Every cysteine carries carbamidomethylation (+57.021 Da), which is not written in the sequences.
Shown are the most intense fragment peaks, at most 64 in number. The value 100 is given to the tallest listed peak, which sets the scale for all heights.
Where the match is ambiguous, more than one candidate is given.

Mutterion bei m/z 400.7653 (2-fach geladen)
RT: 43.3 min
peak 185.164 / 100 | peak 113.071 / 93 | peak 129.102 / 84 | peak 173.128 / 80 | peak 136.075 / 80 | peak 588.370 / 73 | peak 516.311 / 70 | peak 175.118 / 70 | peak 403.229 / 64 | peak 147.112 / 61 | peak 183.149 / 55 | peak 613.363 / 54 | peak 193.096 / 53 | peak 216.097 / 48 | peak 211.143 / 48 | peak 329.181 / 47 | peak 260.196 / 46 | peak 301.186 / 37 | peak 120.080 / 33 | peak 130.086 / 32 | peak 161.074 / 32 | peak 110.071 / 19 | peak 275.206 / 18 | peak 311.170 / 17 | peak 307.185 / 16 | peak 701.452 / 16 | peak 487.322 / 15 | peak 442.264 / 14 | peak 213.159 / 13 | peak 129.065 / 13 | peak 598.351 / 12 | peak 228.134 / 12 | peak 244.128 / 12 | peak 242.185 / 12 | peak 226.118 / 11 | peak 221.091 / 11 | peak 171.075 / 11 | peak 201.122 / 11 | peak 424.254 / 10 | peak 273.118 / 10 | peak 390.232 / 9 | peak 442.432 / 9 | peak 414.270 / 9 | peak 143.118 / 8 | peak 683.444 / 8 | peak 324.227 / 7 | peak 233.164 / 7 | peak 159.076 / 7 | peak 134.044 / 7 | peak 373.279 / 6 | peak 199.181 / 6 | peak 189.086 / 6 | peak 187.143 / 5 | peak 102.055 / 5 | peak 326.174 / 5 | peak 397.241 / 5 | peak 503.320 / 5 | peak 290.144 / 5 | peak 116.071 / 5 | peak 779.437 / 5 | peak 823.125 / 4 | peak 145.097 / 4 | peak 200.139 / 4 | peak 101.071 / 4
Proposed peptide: VLTGGLLK
How sure: confident, 99%
Modified residues: none; Elemental formula: C37H69N9O10; Calculated mass: 799.5167 Da; Error: -0.9 ppm; Intensity explained: 35%; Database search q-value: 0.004; From protein: MOSC domain-containing protein (HMPREF9195_02354, A0AA87NPQ8); Protein positions: 127-134; Neutral mass: 799.516 Da; Stretches of unproven order: none
Assigned peaks:
y1-H2O	129.10
y1-NH3	130.09
y1	147.11
a2	185.16
b2	213.16
internal-TGG	216.10
internal-GGL	228.13
y2-H2O	242.19
y2	260.20
internal-LTGG	329.18
y3	373.28
y5	487.32
y6	588.37
y7-H2O	683.44
y7	701.45

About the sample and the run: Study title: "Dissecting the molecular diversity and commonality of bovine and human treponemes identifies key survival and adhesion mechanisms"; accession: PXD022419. Sample details: material: cell pellet. The proteins had been digested by trypsin. Source instrument: Q Exactive.